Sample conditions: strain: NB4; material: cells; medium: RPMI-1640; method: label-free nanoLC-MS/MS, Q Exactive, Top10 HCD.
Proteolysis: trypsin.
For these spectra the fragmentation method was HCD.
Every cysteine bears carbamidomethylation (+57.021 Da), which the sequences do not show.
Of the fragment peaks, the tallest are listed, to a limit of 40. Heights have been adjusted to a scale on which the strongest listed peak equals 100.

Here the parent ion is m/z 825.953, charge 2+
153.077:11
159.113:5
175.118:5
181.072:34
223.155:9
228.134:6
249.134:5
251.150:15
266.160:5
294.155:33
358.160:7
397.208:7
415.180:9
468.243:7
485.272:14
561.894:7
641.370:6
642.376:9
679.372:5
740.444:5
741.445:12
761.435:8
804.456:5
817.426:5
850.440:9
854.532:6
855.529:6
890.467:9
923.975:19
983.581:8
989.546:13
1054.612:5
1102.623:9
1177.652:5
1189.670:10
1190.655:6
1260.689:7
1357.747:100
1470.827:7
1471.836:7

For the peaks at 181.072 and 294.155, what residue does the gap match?
The interval measures 113.083 and matches leucine or isoleucine (L/I), residue mass 113.084.

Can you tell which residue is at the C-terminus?
Arginine (R)

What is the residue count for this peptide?
Length: 14 residues.

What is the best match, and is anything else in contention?
- [Carbamyl]-HLPASIVEFQPTLR, 0.99

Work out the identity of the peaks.
a1+ (153.077), y1+ (175.118), b1+ (181.072), a2+ (266.160), b2+ (294.155), y12++ (679.372), b7+ (761.435), p-NH3++ (817.426), b8+ (890.467), y8+ (989.546), y9+ (1102.623), y10+ (1189.670), y11+ (1260.689), y12+ (1357.747), y13+ (1470.827), y13+ 13C (1471.836)

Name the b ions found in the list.
b1, b2, b7 and b8.

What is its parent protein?
Conserved oligomeric Golgi complex subunit 1 (COG1, Q8WTW3), residues 323 to 336.

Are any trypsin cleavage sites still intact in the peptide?
None present.

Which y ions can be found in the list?
y1, y8, y9, y10, y11, y12 and y13.